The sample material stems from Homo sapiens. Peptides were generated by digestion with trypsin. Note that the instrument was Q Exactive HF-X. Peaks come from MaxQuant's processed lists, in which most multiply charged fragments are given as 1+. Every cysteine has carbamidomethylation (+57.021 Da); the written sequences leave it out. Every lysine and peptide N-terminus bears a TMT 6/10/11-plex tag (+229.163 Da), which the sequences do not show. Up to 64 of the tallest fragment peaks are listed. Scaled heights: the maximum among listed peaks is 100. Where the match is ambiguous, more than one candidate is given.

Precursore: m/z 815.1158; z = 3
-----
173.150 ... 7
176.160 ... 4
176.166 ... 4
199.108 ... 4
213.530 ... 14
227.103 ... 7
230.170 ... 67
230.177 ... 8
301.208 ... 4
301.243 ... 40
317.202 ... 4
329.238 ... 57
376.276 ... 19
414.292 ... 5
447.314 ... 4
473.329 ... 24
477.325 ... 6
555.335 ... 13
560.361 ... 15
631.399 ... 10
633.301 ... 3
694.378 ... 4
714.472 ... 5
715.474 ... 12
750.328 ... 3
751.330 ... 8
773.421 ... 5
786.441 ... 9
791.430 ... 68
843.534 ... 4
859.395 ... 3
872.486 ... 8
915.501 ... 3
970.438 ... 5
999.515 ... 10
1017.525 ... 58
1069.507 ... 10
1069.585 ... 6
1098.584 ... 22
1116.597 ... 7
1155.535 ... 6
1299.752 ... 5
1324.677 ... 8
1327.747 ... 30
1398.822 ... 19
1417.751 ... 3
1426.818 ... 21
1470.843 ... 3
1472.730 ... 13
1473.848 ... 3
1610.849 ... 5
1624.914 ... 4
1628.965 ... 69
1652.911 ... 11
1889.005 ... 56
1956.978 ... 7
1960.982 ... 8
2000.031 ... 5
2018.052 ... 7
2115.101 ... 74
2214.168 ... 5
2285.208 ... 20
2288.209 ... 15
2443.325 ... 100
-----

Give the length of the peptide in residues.
16 residues.

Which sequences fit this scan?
{"VPEPGCTKVPEPGCTK": "99%"}

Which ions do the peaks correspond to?
199.108: internal PE-CO | 227.103: internal PE | 230.170: cleaved tag | 301.243: a1 | 329.238: b1 | 376.276: y1 | 477.325: y2 | 555.335: b3 | 694.378: y4 | 773.421: y5-H2O | 791.430: y5 | 872.486: internal PGCTKV | 999.515: y7-H2O | 1017.525: y7 | 1098.584: y8-H2O | 1116.597: y8 | 1299.752: a8 | 1327.747: b8 | 1398.822: a9 | 1426.818: b9 | 1473.848: y9 | 1624.914: a11 | 1652.911: b11 | 1889.005: y13 | 2000.031: y14-H2O | 2018.052: y14 | 2115.101: y15 | 2443.325: precursor